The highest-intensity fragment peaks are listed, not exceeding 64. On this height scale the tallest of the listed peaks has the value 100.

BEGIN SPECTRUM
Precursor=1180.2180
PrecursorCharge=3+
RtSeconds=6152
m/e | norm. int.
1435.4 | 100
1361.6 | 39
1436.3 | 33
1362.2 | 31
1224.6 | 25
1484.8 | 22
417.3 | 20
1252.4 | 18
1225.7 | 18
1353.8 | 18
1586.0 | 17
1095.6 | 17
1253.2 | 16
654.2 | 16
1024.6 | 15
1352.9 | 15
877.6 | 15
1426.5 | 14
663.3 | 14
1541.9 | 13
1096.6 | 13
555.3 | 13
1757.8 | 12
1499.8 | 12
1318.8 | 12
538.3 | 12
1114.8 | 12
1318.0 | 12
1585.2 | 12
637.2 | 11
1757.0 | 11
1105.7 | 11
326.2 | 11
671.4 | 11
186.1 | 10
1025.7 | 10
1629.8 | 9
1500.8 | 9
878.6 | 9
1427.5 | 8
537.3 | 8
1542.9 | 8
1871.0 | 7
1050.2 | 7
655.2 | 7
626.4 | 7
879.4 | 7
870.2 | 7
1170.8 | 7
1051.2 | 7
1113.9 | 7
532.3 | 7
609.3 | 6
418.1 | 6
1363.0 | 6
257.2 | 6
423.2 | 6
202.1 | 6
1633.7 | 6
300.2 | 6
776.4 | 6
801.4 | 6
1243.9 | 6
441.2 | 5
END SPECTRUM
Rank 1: AGGANSNVFSMFEQTQIQEFKEAFTIMDQNR
How sure: confident, 99%
Alternative assignments: none in contention
Calculated mass: 3537.6293 Da
Protein: Myosin regulatory light chain 2, ventricular/cardiac muscle isoform (MYL2, P10916)
Location: 10-40
Protein's organism: Homo sapiens
Neutral mass: 3537.632 Da
Residues whose order the peaks leave open: A1-G3, S6-V8, F12-Q14, T15-I17, Q18-E19, Q29-R31
Matched peaks: 186.1 -> b3, 257.2 -> b4, 417.3 -> y3, 418.1 -> y3 iso1, 441.2 -> b6-NH3, 532.3 -> y4, 555.3 -> b7-NH3, 654.2 -> b8-NH3, 655.2 -> b8-NH3 iso1, 663.3 -> y5, 671.4 -> b8, 776.4 -> y6, 801.4 -> b9-NH3, 877.6 -> y7, 878.6 -> y7 iso1, 1024.6 -> y8, 1025.7 -> y8 iso1, 1050.2 -> y17(2+), 1095.6 -> y9, 1096.6 -> y9 iso1, 1224.6 -> y10, 1225.7 -> y10 iso1, 1252.4 -> y20(2+), 1318.0 -> y21(2+), 1352.9 -> y11, 1361.6 -> y22(2+), 1499.8 -> y12, 1500.8 -> y12 iso1, 1585.2 -> y26(2+), 1757.0 -> y14, 1757.8 -> y14 iso1

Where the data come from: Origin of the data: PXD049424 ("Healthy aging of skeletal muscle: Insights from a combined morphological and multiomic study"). Derived from Homo sapiens. Sample conditions: material: skeletal muscle biopsy; clinical group: healthy (no neuromuscular disorder); extract: whole tissue protein lysate, tryptic digest. Protein cleavage by trypsin. Instrument = Orbitrap Fusion Lumos; fragmentation = HCD. MS2 resolution: low (0.5 m/z tolerance).